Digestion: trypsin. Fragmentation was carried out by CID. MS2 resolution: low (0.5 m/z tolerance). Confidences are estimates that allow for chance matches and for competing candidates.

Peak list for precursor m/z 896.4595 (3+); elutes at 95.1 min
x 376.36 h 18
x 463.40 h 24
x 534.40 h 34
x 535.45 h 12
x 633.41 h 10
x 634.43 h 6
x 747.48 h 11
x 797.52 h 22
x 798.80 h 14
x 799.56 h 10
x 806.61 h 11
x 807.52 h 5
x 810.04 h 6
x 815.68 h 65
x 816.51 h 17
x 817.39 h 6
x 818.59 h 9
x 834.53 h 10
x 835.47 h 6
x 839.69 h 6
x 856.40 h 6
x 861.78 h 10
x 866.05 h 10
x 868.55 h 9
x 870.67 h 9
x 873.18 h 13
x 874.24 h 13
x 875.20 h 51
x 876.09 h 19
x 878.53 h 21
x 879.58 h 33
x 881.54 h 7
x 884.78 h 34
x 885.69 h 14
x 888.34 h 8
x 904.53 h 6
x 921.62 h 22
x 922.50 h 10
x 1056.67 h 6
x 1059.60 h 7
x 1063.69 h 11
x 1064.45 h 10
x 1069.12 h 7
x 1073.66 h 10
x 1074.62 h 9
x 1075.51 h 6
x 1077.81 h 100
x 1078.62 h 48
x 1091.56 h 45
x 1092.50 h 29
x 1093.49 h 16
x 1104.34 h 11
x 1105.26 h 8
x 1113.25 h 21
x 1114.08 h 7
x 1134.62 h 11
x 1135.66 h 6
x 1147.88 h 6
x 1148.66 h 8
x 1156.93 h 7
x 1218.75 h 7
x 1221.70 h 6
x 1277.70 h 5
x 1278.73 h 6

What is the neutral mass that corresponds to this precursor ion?
Subtract 1.00728 from the m/z and multiply the result by 3: 2686.357 Da.

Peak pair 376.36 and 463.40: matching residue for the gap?
The observed gap, 87.04, agrees with the residue mass of serine (S), 87.03.

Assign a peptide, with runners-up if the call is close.
MSGDLSSNVTVSVTSSTISSNVASK[TMT6plex] 99%

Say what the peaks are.
b22^2 = 1077.81, b18-H2O^2 = 875.20, b11 = 1091.56, y3 = 534.40, b11 M+1 = 1092.50, y2 = 463.40, y7 = 921.62, b23^2 = 1113.25, y1 = 376.36, y3 M+1 = 535.45, y5 = 747.48, y4 = 633.41, y6 = 834.53, y7 M+1 = 922.50, b17-H2O^2 = 818.59, y7-NH3 = 904.53, y15-H2O^2 = 839.69, y24^2 = 1278.73, y6 M+1 = 835.47, y4 M+1 = 634.43, b13 = 1277.70

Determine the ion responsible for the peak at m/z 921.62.
m/z 921.62 = y7; the last 7 residues (SSNVASK), charge 1+.

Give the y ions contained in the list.
y1, y2, y3, y4, y5, y6, y7 and y24.